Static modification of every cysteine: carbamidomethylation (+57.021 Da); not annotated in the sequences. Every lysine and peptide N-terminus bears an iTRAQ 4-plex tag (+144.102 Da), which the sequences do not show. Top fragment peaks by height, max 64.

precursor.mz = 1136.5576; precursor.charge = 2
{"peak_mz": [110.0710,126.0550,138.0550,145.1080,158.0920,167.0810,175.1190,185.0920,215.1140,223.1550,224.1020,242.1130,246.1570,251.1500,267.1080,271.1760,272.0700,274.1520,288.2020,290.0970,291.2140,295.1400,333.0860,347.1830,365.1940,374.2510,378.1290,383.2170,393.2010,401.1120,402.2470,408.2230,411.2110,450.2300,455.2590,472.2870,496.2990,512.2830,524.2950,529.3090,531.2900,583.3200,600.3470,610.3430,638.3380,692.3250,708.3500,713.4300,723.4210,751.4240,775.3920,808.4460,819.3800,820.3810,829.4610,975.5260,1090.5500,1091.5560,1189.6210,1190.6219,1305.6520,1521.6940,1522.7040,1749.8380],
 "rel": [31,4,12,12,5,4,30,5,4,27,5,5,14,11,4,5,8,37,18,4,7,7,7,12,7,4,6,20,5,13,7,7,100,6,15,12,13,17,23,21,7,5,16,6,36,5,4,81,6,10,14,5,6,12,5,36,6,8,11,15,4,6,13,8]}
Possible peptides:
1. EHINLGCDVDFDIAGPSIR 99%
Modified residues: only the fixed ones
Calculated mass: 2271.1076 Da
Intensity explained: 79%
Bond coverage: 15 of 18
Protein match: Non-selective voltage-gated ion channel VDAC1 (Vdac1, Q60932)
Organism: Mus musculus
Neutral mass: 2271.101 Da
Order not shown by the fragments: C7-D8, F11-D12, P16-S17
Fragment matches: 175.1190 -> y(1)+ | 288.2020 -> y(2)+ | 472.2870 -> y(4)+ | 529.3090 -> y(5)+ | 600.3470 -> y(6)+ | 713.4300 -> y(7)+ | 975.5260 -> y(9)+ | 1090.5500 -> y(10)+ | 1189.6210 -> y(11)+ | 1521.6940 -> y(14)+ | 274.1520 -> b(1)+ | 411.2110 -> b(2)+ | 524.2950 -> b(3)+ | 638.3380 -> b(4)+ | 751.4240 -> b(5)+ | 808.4460 -> b(6)+ | 158.0920 -> y(1)-NH3+ | 271.1760 -> y(2)-NH3+ | 455.2590 -> y(4)-NH3+ | 512.2830 -> y(5)-NH3+ | 583.3200 -> y(6)-NH3+ | 393.2010 -> b(2)-H2O+ | 246.1570 -> a(1)+ | 383.2170 -> a(2)+ | 496.2990 -> a(3)+ | 610.3430 -> a(4)+ | 167.0810 -> int PS-H2O | 185.0920 -> int PS | 223.1550 -> int HI-CO | 224.1020 -> int GPS-H2O | 242.1130 -> int GPS | 251.1500 -> int HI | 333.0860 -> int GCD | 365.1940 -> int HIN | 378.1290 -> int DFD | 110.0710 -> immonium H | 145.1080 -> cleaved tag | 1091.5560 -> y(10)+ M+1 | 1190.6219 -> y(11)+ M+1

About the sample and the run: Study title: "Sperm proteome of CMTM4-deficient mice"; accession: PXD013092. Organism: Mus musculus. Experimental condition: material: sperm; itraq mix: Cmtm4 knockout and wild type. Protease for the digest: trypsin. Data were collected on Q Exactive.